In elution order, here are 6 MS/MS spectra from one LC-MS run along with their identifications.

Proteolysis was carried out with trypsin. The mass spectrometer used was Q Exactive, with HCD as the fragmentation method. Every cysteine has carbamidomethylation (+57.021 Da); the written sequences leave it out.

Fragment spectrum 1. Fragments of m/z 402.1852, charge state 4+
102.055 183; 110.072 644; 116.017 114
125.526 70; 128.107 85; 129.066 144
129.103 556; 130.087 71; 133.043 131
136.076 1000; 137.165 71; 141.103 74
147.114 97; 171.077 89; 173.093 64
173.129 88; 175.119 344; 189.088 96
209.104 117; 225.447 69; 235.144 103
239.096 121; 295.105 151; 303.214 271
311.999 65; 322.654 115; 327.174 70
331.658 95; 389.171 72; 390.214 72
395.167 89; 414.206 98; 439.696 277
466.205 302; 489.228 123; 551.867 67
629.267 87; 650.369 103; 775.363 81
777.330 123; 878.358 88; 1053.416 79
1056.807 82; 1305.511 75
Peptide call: HAEGAYVTDEDDKR
Confidence in the match: confident, 99%
Molecular formula: C66H100N20O27; Matched intensity: 58%
Identified fragments: y1+ 175.12; y2+ 303.21; y5++ 331.66; y6+ 777.33; y6++ 389.17; y7++ 439.70; y8++ 489.23; b2+ 209.10; b4+ 395.17; b5+ 466.21; b6+ 629.27; y5-H2O++ 322.65; int(GA) 129.07; E immonium 102.06; H immonium 110.07; Y immonium 136.08

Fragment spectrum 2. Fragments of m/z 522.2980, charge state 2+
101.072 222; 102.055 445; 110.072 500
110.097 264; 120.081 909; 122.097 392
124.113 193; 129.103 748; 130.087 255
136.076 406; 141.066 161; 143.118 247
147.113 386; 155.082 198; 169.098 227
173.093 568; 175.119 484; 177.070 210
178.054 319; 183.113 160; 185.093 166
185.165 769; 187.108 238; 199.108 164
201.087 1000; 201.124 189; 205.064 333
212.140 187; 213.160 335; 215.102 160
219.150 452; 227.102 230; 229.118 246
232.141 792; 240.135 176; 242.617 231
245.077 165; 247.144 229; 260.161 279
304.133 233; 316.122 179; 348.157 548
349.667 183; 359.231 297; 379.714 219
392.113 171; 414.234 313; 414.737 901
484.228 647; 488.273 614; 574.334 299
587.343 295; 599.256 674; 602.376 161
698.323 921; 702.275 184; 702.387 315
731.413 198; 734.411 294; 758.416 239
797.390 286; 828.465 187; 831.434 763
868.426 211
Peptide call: VLEQAQSIR
Confidence in the match: fairly confident, 90%
Molecular formula: C44H78N14O15; Matched intensity: 16%
Identified fragments: y1+ 175.12; y5+ 574.33; y6+ 702.39; y7+ 831.43; b2+ 213.16; a2+ 185.17; Q immonium 101.07; E immonium 102.06

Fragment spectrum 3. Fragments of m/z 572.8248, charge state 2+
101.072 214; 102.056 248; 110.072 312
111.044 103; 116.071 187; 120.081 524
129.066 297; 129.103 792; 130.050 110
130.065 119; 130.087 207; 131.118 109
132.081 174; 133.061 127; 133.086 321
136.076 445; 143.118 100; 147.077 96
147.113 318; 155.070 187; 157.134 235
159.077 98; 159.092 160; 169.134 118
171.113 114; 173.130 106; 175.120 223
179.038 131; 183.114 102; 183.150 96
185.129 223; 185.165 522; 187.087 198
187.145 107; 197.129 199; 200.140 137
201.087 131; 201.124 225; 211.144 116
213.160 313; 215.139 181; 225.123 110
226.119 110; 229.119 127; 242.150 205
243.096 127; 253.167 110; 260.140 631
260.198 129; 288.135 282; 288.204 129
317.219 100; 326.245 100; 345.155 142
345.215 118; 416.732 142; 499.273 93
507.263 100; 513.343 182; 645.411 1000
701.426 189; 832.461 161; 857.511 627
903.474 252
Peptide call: TWGVSTPVAVK
Confidence in the match: confident, 99%
Molecular formula: C53H85N13O15; Matched intensity: 26%
Identified fragments: y1+ 147.11; y3+ 317.22; y5+ 513.34; y7+ 701.43; y9+ 857.51; b2+ 288.14; b3+ 345.16; y1-H2O+ 129.10; y1-NH3+ 130.09; a2+ 260.14; W immonium 159.09

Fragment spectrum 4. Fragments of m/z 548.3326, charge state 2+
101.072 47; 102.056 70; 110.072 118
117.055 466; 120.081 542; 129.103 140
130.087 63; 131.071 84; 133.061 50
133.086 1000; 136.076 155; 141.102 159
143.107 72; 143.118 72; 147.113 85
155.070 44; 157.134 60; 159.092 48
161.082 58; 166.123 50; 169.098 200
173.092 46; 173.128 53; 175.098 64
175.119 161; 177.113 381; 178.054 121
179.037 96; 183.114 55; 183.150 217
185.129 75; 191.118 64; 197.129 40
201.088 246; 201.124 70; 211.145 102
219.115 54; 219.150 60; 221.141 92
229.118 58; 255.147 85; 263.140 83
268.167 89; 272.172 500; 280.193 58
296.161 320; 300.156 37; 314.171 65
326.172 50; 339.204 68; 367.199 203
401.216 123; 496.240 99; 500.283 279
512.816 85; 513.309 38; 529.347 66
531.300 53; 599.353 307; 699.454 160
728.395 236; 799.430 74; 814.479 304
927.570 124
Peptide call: APIDGIIQLR
Confidence in the match: fairly confident, 90%
Molecular formula: C49H86N14O14; Matched intensity: 14%
Identified fragments: y1+ 175.12; y4+ 529.35; y6+ 699.45; y7+ 814.48; y8+ 927.57; y9++ 512.82; b2+ 169.10; a2+ 141.10; Q immonium 101.07

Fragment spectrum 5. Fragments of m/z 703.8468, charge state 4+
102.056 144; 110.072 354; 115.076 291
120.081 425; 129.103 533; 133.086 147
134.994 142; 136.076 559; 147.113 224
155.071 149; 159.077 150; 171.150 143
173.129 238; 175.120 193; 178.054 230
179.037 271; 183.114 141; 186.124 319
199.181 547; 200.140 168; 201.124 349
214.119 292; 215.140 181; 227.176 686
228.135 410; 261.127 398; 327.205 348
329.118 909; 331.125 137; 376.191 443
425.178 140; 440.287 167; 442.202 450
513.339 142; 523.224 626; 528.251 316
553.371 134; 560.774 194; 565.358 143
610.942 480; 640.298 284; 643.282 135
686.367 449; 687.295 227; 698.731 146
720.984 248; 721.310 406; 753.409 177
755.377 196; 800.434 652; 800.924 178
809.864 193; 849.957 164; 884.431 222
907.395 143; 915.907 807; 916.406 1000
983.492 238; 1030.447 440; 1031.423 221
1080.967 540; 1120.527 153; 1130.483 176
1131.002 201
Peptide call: LLINVVTGGDPDENRGDGSFLDHSER
Confidence in the match: fairly confident, 90%
Molecular formula: C118H186N36O44; Matched intensity: 42%
Identified fragments: y1+ 175.12; y4+ 528.25; y5+ 643.28; y14++ 809.86; y16++ 915.91; y16+++ 610.94; y19++ 1030.45; y19+++ 687.30; y20++ 1080.97; y20+++ 720.98; y21++ 1130.48; b2+ 227.18; b5+ 553.37; y16-NH3++ 907.40; a2+ 199.18; int(INV) 327.21; int(TGGD) 331.13; int(FLD) 376.19; int(LINV) 440.29; E immonium 102.06; H immonium 110.07; F immonium 120.08; y16++ isotope 916.41

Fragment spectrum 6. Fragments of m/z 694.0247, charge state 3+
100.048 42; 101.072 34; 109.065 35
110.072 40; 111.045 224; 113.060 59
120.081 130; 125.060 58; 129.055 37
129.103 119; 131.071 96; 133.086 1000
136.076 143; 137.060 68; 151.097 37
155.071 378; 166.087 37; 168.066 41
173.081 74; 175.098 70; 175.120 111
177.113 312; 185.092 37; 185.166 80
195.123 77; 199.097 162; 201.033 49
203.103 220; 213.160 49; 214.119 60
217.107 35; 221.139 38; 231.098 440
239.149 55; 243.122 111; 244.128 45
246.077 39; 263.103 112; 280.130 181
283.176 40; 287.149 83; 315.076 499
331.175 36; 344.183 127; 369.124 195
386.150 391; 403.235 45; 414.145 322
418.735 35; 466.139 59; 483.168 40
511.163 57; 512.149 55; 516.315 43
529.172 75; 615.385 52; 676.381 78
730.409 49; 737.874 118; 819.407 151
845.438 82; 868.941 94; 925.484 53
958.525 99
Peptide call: TEIVYSADDKLDDVILDR
Confidence in the match: confident, 99%
Molecular formula: C90H146N22O34; Matched intensity: 23%
Identified fragments: y1+ 175.12; y3+ 403.24; y4+ 516.32; y5+ 615.39; y6+ 730.41; y7+ 845.44; y8+ 958.53; y13++ 737.87; y14++ 819.41; y15++ 868.94; y16++ 925.48; b2+ 231.10; b3+ 344.18; a2+ 203.10; Y immonium 136.08